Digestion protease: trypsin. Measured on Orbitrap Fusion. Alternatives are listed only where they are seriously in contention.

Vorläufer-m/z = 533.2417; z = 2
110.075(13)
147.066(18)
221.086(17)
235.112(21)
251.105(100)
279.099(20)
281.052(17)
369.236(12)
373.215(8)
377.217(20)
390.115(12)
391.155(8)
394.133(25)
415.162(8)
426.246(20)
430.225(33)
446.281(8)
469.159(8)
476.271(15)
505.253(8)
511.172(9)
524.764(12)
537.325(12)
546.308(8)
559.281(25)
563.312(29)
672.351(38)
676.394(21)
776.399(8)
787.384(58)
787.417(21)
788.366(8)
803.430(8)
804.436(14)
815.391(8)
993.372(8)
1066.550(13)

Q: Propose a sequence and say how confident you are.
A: DYDIEGPEK - secure

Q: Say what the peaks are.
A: 251.11 = a2 | 279.10 = b2 | 373.22 = y3 | 430.23 = y4 | 559.28 = y5 | 672.35 = y6 | 787.38 = y7

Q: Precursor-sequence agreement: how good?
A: Taking 533.2404 as the calculated m/z, the error equals +2.5 ppm.

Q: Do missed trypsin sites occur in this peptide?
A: Count: 0.